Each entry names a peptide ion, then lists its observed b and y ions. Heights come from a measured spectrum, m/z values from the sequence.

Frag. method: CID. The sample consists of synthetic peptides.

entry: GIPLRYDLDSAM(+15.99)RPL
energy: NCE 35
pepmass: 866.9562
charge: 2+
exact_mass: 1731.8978
mz: [1601.810, 1504.758, 1465.747, 1352.663, 1348.657, 1201.621, 1196.562, 1130.584, 1043.552, 1033.498, 928.525, 918.471, 838.445, 815.441, 805.387, 801.409, 781.903, 752.882, 733.377, 700.414, 690.360, 676.835, 603.328, 601.314, 537.351, 532.291, 522.280, 517.253, 459.739, 408.224, 403.197, 385.256, 381.250]
int: [1, 1, 1, 1, 1, 2, 4, 2, 100, 2, 4, 22, 1, 39, 4, 5, 5, 28, 1, 2, 61, 1, 2, 1, 3, 1, 1, 1, 1, 1, 1, 2, 1]
assignment: ["b14", "b13", "y12", "y11", "b12", "b11", "y10", "b10", "b9", "y9", "b8", "y8", "y14++", "b7", "y7", "b14++", "y13++", "b13++", "y12++", "b6", "y6", "y11++", "y5", "b11++", "b5", "y4", "b9++", "y9++", "y8++", "b7++", "y7++", "y3", "b4"]

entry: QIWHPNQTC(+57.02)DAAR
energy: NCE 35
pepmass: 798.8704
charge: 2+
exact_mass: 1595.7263
mz: [1422.622, 1355.591, 1351.585, 1280.548, 1169.512, 1165.521, 1032.453, 1005.490, 935.400, 904.442, 821.357, 776.384, 693.298, 678.299, 676.296, 662.341, 640.777, 592.251, 585.259, 583.264, 565.288, 516.730, 503.249, 468.204, 432.220, 428.229, 411.182, 347.153, 317.193, 246.156, 242.150]
int: [2, 5, 1, 7, 17, 1, 100, 8, 7, 2, 4, 7, 3, 26, 1, 2, 1, 6, 20, 2, 15, 3, 4, 1, 3, 4, 1, 1, 17, 1, 1]
assignment: ["b12", "y11", "b11", "b10", "y10", "b9", "y9", "b8", "y8", "b7", "y7", "b6", "y6", "y11++", "b11++", "b5", "b10++", "y5", "y10++", "b9++", "b4", "y9++", "b8++", "y8++", "y4", "b3", "y7++", "y6++", "y3", "y2", "b2"]

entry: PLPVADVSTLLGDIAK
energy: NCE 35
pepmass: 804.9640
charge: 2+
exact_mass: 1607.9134
mz: [1511.868, 1462.815, 1398.784, 1391.778, 1301.731, 1278.694, 1202.663, 1163.667, 1131.626, 1106.646, 1016.599, 993.562, 917.530, 880.477, 830.498, 779.430, 756.438, 729.451, 699.896, 692.398, 651.369, 616.366, 601.835, 593.329, 566.316, 508.803, 503.282, 478.302, 446.261, 407.265, 331.234, 308.197]
int: [1, 1, 21, 1, 2, 1, 11, 2, 9, 4, 5, 2, 13, 1, 4, 2, 3, 3, 100, 4, 1, 6, 1, 2, 1, 1, 8, 2, 2, 1, 1, 1]
assignment: ["y15", "b15", "y14", "b14", "y13", "b13", "y12", "b12", "y11", "b11", "y10", "b10", "y9", "b9", "y8", "b8", "y15++", "y7", "y14++", "b7", "y13++", "y6", "y12++", "b6", "y11++", "y10++", "y5", "b5", "y4", "b4", "y3", "b3"]

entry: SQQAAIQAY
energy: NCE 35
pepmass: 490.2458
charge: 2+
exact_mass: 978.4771
mz: [798.410, 764.394, 727.373, 636.335, 599.315, 565.298, 494.261, 486.231, 415.194, 381.177, 344.156, 253.118, 216.098, 182.081]
int: [34, 1, 15, 3, 100, 7, 1, 1, 8, 85, 8, 13, 3, 20]
assignment: ["b8", "y7", "b7", "y6", "b6", "y5", "y4", "b5", "b4", "y3", "b3", "y2", "b2", "y1"]

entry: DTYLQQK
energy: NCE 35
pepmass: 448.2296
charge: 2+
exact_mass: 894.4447
mz: [780.425, 749.346, 679.377, 621.288, 516.314, 493.229, 403.230, 390.716, 380.145, 340.192, 275.171, 217.082, 147.113]
int: [1, 7, 100, 13, 55, 22, 36, 6, 17, 36, 12, 34, 5]
assignment: ["y6", "b6", "y5", "b5", "y4", "b4", "y3", "y6++", "b3", "y5++", "y2", "b2", "y1"]